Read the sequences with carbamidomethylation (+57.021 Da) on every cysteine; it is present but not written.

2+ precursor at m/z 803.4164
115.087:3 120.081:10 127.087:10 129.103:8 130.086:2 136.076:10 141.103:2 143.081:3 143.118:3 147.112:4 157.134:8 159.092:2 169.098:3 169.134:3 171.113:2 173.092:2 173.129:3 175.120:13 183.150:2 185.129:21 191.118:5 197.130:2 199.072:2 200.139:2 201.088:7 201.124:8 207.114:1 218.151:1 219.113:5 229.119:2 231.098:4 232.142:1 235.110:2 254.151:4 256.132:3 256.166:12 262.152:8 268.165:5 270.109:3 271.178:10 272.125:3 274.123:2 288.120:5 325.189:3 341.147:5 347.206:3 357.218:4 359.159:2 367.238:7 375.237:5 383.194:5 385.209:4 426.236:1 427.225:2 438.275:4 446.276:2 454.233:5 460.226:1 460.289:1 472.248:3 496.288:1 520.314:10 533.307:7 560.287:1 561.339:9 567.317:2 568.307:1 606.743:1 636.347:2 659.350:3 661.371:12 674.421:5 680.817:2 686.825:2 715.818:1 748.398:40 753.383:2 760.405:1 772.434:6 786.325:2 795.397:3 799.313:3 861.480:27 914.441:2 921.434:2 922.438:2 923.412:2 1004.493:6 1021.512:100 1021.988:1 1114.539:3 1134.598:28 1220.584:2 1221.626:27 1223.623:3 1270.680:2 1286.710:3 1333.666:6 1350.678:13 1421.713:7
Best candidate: IAAESICLSQSALSR
Probability: 0.35
Runners-up: LAAESICLSQSALSR, probability 0.30; IAAESICISQSALSR, probability 0.30
Precursor neutral mass: 1604.818 Da
Fragment ions for the first candidate:
internal-AA-CO	115.087
internal-AA	143.081
a2	157.134
internal-AE-CO	173.092
internal-SI-CO	173.129
y1	175.120
b2	185.129
internal-AE	201.088
internal-SI	201.124
b3	256.166
y2	262.152
internal-AES-H2O	270.109
internal-AAE	272.125
internal-IC	274.123
internal-AES	288.120
internal-AAES	359.159
y3	375.237
b4	385.209
y4	446.276
b5-H2O	454.233
b5	472.248
y5	533.307
b6-H2O	567.317
y6	661.371
y7	748.398
y8	861.480
y9-NH3	1004.493
y9	1021.512
y10	1134.598
y11	1221.626
y12	1350.678
y13	1421.713

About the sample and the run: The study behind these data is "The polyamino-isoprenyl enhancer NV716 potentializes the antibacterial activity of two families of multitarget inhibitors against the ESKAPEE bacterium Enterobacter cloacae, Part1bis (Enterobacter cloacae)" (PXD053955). Organism: Enterobacter cloacae. The sample: strain: ATCC 23355; material: cell lysate; extract: streptavidin enrichment of click-labelled proteins. Protein digestion was performed with trypsin. The instrument was Q Exactive Plus. Fragment peaks have been charge-reduced to 1+ wherever their charge could be determined.